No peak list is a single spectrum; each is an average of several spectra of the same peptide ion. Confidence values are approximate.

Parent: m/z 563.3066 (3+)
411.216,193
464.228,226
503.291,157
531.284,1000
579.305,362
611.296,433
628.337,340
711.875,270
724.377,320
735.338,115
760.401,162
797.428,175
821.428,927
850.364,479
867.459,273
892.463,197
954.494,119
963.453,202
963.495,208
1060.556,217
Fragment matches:
464.23  y4
611.30  y5
724.38  y6
821.43  y7
411.22  y7^2+
892.46  y8
963.50  y9
1060.56  y10
579.31  y11^2+
711.88  y14^2+
760.40  y15^2+
531.28  b6
628.34  b7
867.46  b10
503.29  a6
Proposed sequence: APPPPAPPAAPLFSTEK
Est. probability: 0.99
Mods: none
Share of listed intensity explained: 83%
Cleavages seen: 10 of 16
Order taken from the database: A1-P2, P4-A6, S14-K17

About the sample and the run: The sample was obtained from Zea mays. Fragmentation technique: CID.